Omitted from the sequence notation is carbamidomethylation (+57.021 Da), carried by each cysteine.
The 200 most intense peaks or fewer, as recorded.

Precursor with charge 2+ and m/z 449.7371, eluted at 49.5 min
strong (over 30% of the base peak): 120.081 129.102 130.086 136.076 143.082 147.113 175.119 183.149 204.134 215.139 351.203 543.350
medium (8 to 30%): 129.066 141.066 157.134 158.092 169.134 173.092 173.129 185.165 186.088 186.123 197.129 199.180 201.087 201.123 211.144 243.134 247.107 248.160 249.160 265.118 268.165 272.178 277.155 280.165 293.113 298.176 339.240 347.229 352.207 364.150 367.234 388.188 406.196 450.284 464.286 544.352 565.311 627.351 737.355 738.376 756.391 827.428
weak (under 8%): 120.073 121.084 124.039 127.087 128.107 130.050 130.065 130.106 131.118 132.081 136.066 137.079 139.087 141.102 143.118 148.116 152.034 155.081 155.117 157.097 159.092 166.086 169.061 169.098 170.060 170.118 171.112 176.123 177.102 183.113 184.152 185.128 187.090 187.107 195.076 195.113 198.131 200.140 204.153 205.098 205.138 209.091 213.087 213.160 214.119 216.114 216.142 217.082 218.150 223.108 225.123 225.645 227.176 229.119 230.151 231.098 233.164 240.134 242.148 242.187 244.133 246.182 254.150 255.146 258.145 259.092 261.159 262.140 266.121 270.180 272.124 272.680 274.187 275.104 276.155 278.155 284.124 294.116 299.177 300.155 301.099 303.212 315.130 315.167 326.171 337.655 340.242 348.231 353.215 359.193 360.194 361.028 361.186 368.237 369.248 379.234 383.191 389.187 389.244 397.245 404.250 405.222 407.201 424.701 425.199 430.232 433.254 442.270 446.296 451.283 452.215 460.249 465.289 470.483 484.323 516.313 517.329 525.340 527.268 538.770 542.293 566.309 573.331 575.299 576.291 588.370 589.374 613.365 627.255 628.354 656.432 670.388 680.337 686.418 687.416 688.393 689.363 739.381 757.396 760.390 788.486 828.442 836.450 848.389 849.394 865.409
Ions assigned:
ion	m/z
y1	147.113
y2	204.134
y3	351.203
y4	464.286
y5	627.351
y6	756.391
y7	827.428
b2	143.082
b3	272.124
y1-H2O	129.102
y1-NH3	130.086
y2-H2O	186.123
y2-NH3	187.107
y6-H2O	738.376
int. AEY	364.150
int. EYL-H2O	388.188
int. EYL	406.196
immonium F	120.081
immonium Y	136.076
immonium F isotope	121.084
immonium Y isotope	137.079
y1 isotope	148.116
y2 isotope	205.138
y3 isotope	352.207
int. EYL-H2O isotope	389.187
int. EYL isotope	407.201
y4 isotope	465.289
y5 isotope	628.354
y6-H2O isotope	739.381
y6 isotope	757.396
Matches: {"AAEYLFGK": 0.99}
Mods: none
Chemical formula: C43H63N9O12
Calculated monoisotopic mass: 897.4596 Da
Explained intensity: 38%
Backbone bonds with an ion: 7 of 7
Measured neutral mass: 897.460 Da

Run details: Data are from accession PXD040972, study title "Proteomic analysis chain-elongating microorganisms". Recorded for this sample: organism: Clostridium kluyveri-dominated enrichment culture; material: cell pellet; medium: mineral medium. The digesting enzyme was trypsin. These are HCD spectra acquired on Q Exactive.